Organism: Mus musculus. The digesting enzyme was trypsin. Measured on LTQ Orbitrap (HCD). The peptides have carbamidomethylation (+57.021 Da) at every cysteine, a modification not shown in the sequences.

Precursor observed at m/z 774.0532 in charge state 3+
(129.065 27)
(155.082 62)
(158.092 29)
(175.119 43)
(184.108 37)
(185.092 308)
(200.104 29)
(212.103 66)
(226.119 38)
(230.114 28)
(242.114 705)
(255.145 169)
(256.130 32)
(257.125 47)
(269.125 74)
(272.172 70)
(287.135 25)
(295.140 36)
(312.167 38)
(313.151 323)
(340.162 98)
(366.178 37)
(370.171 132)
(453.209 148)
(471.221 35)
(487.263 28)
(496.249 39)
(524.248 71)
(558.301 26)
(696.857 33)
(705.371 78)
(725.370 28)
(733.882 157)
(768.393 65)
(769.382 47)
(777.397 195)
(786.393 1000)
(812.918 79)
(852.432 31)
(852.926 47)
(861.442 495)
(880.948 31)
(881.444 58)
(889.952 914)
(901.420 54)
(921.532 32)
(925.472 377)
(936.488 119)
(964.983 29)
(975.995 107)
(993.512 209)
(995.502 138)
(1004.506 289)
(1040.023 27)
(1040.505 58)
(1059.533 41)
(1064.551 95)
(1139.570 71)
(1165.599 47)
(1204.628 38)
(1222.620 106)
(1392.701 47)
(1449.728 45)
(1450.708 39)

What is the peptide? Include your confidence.
(ac)-AAGAGTAGPASGPGVVRDPMASQPR (99%)

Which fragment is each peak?
y1 (175.119) | y2 (272.172) | y4 (487.263) | y5 (558.301) | y7 (786.393) | y8 (901.420) | y13 2+ (705.371) | y14 2+ (733.882) | y15 2+ (777.397) | y16 2+ (812.918) | y17 2+ (861.442) | y18 2+ (889.952) | y19 2+ (925.472) | y20 2+ (975.995) | y21 2+ (1004.506) | y22 2+ (1040.023) | b2 (185.092) | b3 (242.114) | b4 (313.151) | b5 (370.171) | b6 (471.221) | y1-NH3 (158.092) | y2-NH3 (255.145) | y9-NH3 (1040.505) | y10-NH3 (1139.570) | y13-NH3 (1392.701) | y13-NH3 2+ (696.857) | y14-NH3 (1449.728) | y14-NH3 2+ (725.370) | y17-H2O 2+ (852.432) | y17-NH3 2+ (852.926) | y18-H2O 2+ (880.948) | y18-NH3 2+ (881.444) | y21-H2O 2+ (995.502) | y23-H2O 2+ (1059.533) | b4-H2O (295.140) | b6-H2O (453.209) | b7-H2O (524.248) | internal-AG (129.065) | internal-GP (155.082) | internal-AGA (200.104) | internal-GPG (212.103) | internal-QP (226.119) | internal-AGT (230.114) | internal-PAS (256.130) | internal-AGAG (257.125) | internal-ASQ-H2O (269.125) | internal-ASQ (287.135)

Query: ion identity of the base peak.
mz=786.393; ion=y7; description=the last 7 residues (PMASQPR), charge 1+

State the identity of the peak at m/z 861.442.
mz=861.442; ion=y17 2+; description=the last 17 residues (PASGPGVVRDPMASQPR), charge 2+

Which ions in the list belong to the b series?
b2, b3, b4, b5 and b6.